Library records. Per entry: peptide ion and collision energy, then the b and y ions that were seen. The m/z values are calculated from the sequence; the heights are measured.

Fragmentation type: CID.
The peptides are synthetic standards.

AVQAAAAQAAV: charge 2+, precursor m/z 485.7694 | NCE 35
171.11 4 b2
189.12 4 y2
260.16 8 y3
299.17 7 b3
370.21 12 b4
388.22 20 y4
441.25 75 b5
459.26 86 y5
512.28 100 b6
530.29 83 y6
583.32 29 b7
601.33 7 y7
672.37 8 y8
711.38 16 b8
782.42 17 b9
800.43 2 y9
853.45 43 b10

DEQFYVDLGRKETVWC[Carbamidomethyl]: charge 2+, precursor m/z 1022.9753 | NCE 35
365.13 22 y2
373.14 16 b3
464.20 2 y3
518.26 1 y8(2+)
520.20 32 b4
565.24 1 y4
574.80 3 y9(2+)
612.29 1 b10(2+)
632.31 2 y10(2+)
681.85 1 y11(2+)
683.27 26 b5
694.29 3 y5
740.86 11 b12(2+)
763.38 17 y12(2+)
782.34 27 b6
791.38 7 b13(2+)
822.38 12 y6
836.91 19 y13(2+)
840.92 32 b14(2+)
897.36 16 b7
900.94 22 y14(2+)
933.95 25 b15(2+)
965.46 89 y15(2+)
978.48 24 y7
1010.45 7 b8
1035.50 32 y8
1067.47 8 b9
1148.59 100 y9
1223.57 22 b10
1263.61 44 y10
1351.66 27 b11
1362.68 29 y11
1480.71 23 b12
1525.75 20 y12
1581.75 8 b13
1672.82 4 y13
1680.82 41 b14
1800.87 1 y14
1866.90 3 b15

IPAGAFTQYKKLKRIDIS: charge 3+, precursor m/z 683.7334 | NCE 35
211.14 1 b2
219.13 1 y2
282.18 1 b3
302.18 1 y5(2+)
334.16 1 y3
339.20 1 b4
366.22 1 y6(2+)
410.24 1 b5
422.77 1 y7(2+)
447.24 1 y4
486.81 4 y8(2+)
539.29 1 b10(2+)
550.86 1 y9(2+)
557.31 3 b6
603.34 6 b11(2+)
603.35 6 y5
658.36 1 b7
659.88 2 b12(2+)
696.42 1 y11(2+)
723.93 1 b13(2+)
731.44 2 y6
746.95 7 y12(2+)
786.41 1 b8
801.98 1 b14(2+)
820.48 19 y13(2+)
844.53 4 y7
856.00 8 y14(2+)
858.52 1 b15(2+)
884.51 60 y15(2+)
916.03 8 b16(2+)
920.03 100 y16(2+)
949.48 1 b9
968.55 46 y17(2+)
972.58 4 b17(2+)
972.62 4 y8
1077.57 1 b10
1100.71 1 y9
1205.67 1 b11
1263.78 1 y10